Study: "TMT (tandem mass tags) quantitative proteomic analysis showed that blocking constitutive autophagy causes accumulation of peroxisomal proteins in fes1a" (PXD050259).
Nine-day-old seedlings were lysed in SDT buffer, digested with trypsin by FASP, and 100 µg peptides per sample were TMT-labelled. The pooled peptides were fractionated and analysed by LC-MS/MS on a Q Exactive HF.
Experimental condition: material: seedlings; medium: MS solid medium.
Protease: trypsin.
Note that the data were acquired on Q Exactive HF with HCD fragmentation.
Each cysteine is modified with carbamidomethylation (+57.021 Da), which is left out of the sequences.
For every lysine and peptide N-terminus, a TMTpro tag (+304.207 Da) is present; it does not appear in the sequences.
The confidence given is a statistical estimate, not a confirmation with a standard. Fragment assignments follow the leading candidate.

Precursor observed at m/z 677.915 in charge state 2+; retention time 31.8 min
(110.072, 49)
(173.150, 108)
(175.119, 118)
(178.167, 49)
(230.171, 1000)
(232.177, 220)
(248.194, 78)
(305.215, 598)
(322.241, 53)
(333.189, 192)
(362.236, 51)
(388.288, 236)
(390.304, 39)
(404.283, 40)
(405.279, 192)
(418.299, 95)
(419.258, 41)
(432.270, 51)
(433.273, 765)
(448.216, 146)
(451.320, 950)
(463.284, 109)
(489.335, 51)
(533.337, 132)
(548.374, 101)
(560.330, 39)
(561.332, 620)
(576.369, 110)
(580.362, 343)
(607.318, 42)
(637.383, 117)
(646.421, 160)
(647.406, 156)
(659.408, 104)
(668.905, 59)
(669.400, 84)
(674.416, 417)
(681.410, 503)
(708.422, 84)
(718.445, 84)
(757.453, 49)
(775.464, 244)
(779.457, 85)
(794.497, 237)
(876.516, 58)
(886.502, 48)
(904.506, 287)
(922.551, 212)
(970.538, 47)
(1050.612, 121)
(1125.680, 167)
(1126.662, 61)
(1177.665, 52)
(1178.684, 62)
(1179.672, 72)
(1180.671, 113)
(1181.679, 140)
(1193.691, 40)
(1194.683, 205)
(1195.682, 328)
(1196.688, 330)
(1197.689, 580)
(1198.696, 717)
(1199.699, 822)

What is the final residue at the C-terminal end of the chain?
K, that is, lysine.

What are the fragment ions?
451.32 (y1), 580.36 (y2), 637.38 (y3), 708.42 (y4), 779.46 (y5), 362.24 (b1), 463.28 (b2), 576.37 (b3), 647.41 (b4), 718.45 (b5), 775.46 (b6), 904.51 (b7), 757.45 (b6-18), 886.50 (b7-18), 548.37 (a3), 876.52 (a7), 668.91 (precursor-18(2+)), 669.40 (precursor-17(2+)), 305.22 (whole tag)

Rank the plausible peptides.
GTIAAGQ[+0.9840]K
Confidence: 99%

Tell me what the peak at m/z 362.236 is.
m/z 362.236 represents b1, namely the first residue (G), charge 1+.